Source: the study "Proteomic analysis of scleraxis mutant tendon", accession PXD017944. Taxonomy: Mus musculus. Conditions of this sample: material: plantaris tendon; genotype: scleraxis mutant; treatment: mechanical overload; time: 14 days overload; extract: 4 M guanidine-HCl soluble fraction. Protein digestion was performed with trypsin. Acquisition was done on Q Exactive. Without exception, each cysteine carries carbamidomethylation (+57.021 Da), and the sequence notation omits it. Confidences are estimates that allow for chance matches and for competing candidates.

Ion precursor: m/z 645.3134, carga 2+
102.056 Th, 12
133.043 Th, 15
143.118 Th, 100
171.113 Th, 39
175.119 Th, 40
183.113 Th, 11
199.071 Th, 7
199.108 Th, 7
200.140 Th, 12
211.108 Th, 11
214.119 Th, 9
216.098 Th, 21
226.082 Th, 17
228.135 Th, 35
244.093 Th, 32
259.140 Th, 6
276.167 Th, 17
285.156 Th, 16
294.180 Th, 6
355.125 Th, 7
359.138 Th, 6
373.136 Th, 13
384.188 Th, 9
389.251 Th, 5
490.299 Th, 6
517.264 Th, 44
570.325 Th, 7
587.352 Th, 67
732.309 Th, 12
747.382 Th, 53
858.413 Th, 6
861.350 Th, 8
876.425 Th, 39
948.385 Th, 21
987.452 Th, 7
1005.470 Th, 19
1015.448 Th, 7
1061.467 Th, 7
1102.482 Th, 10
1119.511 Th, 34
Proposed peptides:
1) AVNEECPTITR (confidence 0.99)
Molecular formula: C52H88N16O20S; Calculated monoisotopic mass: 1288.6082 Da; Error: +3.2 ppm; Explained intensity: 77%; Taxon: Mus musculus; Order taken from the database: A1-V2
Interpreted peaks:
143.118 → a2
587.352 → y5
747.382 → y6
175.119 → y1
171.113 → b2
876.425 → y7
1119.511 → y9
244.093 → int NE
216.098 → int NE-CO
1005.470 → y8
276.167 → y2
226.082 → int NE-H2O
285.156 → b3
133.043 → immonium C(cam)
373.136 → int NEE
102.056 → immonium E
1102.482 → y9-NH3
214.119 → int VN
570.325 → y5-NH3
199.108 → int PT
355.125 → int NEE-H2O
987.452 → y8-H2O
490.299 → y4
259.140 → y2-NH3
359.138 → int CPT
858.413 → y7-H2O
294.180 → y5 2+
389.251 → y3